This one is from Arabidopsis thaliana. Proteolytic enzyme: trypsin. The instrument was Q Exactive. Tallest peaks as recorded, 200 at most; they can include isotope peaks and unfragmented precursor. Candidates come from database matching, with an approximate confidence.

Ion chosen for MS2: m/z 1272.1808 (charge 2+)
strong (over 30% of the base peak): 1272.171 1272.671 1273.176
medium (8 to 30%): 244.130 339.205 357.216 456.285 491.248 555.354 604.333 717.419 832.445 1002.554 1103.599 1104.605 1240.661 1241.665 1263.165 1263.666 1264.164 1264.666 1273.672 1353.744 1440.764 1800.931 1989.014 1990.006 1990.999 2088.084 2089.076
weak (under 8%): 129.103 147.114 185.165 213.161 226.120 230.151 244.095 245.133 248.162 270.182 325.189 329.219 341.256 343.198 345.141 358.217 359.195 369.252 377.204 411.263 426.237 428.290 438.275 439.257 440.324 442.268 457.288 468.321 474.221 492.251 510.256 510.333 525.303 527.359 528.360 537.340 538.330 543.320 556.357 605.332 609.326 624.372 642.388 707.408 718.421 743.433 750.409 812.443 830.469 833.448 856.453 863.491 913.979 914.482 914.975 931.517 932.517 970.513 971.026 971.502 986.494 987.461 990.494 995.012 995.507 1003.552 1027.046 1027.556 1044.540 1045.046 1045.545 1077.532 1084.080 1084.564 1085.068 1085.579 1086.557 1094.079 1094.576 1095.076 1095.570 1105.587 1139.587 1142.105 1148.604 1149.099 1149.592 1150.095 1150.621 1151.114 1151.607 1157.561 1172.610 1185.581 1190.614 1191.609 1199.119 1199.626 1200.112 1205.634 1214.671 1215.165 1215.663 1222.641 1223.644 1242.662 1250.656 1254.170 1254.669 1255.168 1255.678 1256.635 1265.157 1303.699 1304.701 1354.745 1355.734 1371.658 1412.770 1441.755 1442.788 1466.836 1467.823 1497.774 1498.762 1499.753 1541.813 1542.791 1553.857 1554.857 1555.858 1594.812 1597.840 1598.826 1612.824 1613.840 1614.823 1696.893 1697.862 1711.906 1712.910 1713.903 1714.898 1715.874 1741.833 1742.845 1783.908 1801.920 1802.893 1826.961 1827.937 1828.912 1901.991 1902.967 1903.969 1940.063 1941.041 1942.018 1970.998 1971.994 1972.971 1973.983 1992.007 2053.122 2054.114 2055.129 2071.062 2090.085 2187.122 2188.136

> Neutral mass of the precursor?
Taking the proton mass 1.00728 off the m/z and then multiplying by 2 gives 2542.347 Da.

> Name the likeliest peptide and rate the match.
DKLVVSTSC[Carbamidomethyl]SLLHTAVDLINETK (0.99)

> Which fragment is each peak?
129.103 (y1-H2O) | 147.114 (y1) | 185.165 (int. LV-CO) | 213.161 (int. LV) | 226.120 (b2-H2O) | 230.151 (y2-H2O) | 244.095 (int. NE) | 244.130 (b2) | 245.133 (b2+i) | 248.162 (y2) | 329.219 (a3) | 339.205 (b3-H2O) | 341.256 (int. KLV) | 345.141 (int. NET) | 357.216 (b3) | 358.217 (b3+i) | 359.195 (y3-H2O) | 377.204 (y3) | 428.290 (a4) | 438.275 (b4-H2O) | 439.257 (b4-NH3) | 440.324 (int. KLVV) | 456.285 (b4) | 457.288 (b4+i) | 474.221 (y4-NH3) | 491.248 (y4) | 492.251 (y4+i) | 527.359 (a5) | 528.360 (a5+i) | 537.340 (b5-H2O) | 538.330 (b5-NH3) | 555.354 (b5) | 556.357 (b5+i) | 604.333 (y5) | 605.332 (y5+i) | 624.372 (b6-H2O) | 642.388 (b6) | 717.419 (y6) | 718.421 (y6+i) | 743.433 (b7) | 830.469 (b8) | 832.445 (y7) | 833.448 (y7+i) | 856.453 (b16^2) | 913.979 (b17^2) | 914.482 (b17^2+i) | 931.517 (y8) | 932.517 (y8+i) | 970.513 (b18^2) | 986.494 (y18-NH3^2) | 990.494 (b9) | 995.012 (y18^2) | 995.507 (y18^2+i) | 1002.554 (y9) | 1003.552 (y9+i) | 1027.046 (b19^2) | 1027.556 (b19^2+i) | 1044.540 (y19^2) | 1045.046 (y19^2+i) | 1045.545 (y19^2+2i) | 1077.532 (b10) | 1084.080 (b20^2) | 1085.579 (y10-H2O) | 1094.079 (y20^2) | 1094.576 (y20^2+i) | 1095.076 (y20^2+2i) | 1095.570 (y20^2+3i) | 1103.599 (y10) | 1104.605 (y10+i) | 1139.587 (b21-H2O^2) | 1142.105 (y21-NH3^2) | 1148.604 (b21^2) | 1149.099 (b21^2+i) | 1149.592 (b21^2+2i) | 1150.095 (b21^2+3i) | 1150.621 (y21^2) | 1151.114 (y21^2+i) | 1151.607 (y21^2+2i) | 1172.610 (b11-H2O) | 1190.614 (b11) | 1191.609 (b11+i) | 1199.119 (b22^2) | 1199.626 (b22^2+i) | 1214.671 (y22^2) | 1215.165 (y22^2+i) | 1215.663 (y22^2+2i) | 1222.641 (y11-H2O) | 1223.644 (y11-NH3) | 1240.661 (y11) | 1241.665 (y11+i) | 1242.662 (y11+2i) | 1263.165 (p-H2O^2) | 1263.666 (p-NH3^2) | 1264.164 (p-NH3^2+i) | 1264.666 (p-NH3^2+2i) | 1265.157 (p-NH3^2+3i) | 1303.699 (b12) | 1304.701 (b12+i) | 1353.744 (y12) | 1354.745 (y12+i) | 1412.770 (a13) | 1440.764 (b13) | 1441.755 (b13+i) | 1466.836 (y13) | 1541.813 (b14) | 1553.857 (y14) | 1554.857 (y14+i) | 1555.858 (y14+2i) | 1594.812 (b15-H2O) | 1612.824 (b15) | 1613.840 (b15+i) | 1696.893 (y15-NH3) | 1711.906 (b16) | 1712.910 (b16+i) | 1713.903 (y15) | 1714.898 (y15+i) | 1783.908 (y16-NH3) | 1800.931 (y16) | 1801.920 (y16+i) | 1826.961 (b17) | 1901.991 (y17) | 1970.998 (y18-H2O) | 1971.994 (y18-NH3) | 1989.014 (y18) | 1990.006 (y18+i) | 1990.999 (y18+2i) | 1992.007 (y18+3i) | 2053.122 (b19) | 2054.114 (b19+i) | 2055.129 (b19+2i) | 2071.062 (y19-NH3) | 2088.084 (y19) | 2089.076 (y19+i) | 2090.085 (y19+2i) | 2187.122 (y20) | 2188.136 (y20+i)

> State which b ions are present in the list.
b2, b3, b4, b5, b6, b7, b8, b9, b10, b11, b12, b13, b14, b15, b16, b17, b18, b19, b20, b21 and b22.

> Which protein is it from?
5-methyltetrahydropteroyltriglutamate--homocysteine methyltransferase 1 (MS1, O50008), residues 320 to 342; the same sequence is also encoded elsewhere (other genes: 4).